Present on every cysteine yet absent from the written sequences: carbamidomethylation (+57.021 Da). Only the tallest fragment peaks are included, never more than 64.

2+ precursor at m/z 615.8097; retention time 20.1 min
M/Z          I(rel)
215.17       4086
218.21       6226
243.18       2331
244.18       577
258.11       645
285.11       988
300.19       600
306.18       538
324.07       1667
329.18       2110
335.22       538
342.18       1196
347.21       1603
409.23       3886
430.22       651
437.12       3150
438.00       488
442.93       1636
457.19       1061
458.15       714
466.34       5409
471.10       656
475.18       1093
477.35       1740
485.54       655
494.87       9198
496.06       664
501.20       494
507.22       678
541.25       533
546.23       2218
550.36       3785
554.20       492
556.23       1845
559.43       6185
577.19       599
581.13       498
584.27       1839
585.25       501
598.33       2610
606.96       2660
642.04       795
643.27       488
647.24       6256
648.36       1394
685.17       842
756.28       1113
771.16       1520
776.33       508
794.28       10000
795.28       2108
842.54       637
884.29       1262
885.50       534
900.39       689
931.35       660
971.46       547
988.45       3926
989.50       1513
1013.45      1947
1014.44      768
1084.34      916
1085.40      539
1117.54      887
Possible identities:
- IEGHFTAQEAK, probability 99%
Modified residues: none; Chemical formula: C54H83N15O18; Calculated monoisotopic mass: 1229.6041 Da; Protein: Protein translocase subunit SecDF (secDF, O32047); Residues: 213-223; Species: Bacillus subtilis; Precursor neutral mass: 1229.605 Da; Order taken from the database: none
Fragment matches:
y7 794.28
y9++ 494.87
y6 647.24
y2 218.21
y10++ 559.43
y8++ 466.34
a2 215.17
y9 988.45
a4 409.23
b4 437.12
p-H2O++ 606.96
b2 243.18
y5 546.23
y3-H2O 329.18
y7 13C 795.28
b9 1013.45
a5 556.23
b5 584.27
y6++ 324.07
b8++ 442.93
y3 347.21
y9 13C 989.50
y6 13C 648.36
b8 884.29
b7 756.28
y4 475.18
y4-H2O or y8-H2O++ 457.19
b10 1084.34
y10 1117.54
b6 685.17
b9 13C 1014.44
y8 931.35
b3 300.19
y9-NH3 971.46
b10 13C 1085.40
y7-H2O 776.33
b5 13C 585.25
b4 13C 438.00

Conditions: The sample under study is from Bacillus subtilis subsp. subtilis NCIB 3610 = ATCC 6051 = DSM 10. Experimental condition: strain: NCIB 3610; material: pellicle biofilm cells; time: 28 h. Peptides were produced with trypsin as the protease. The fragmentation method was HCD. Low-resolution MS/MS; allow 0.5 m/z on fragment masses.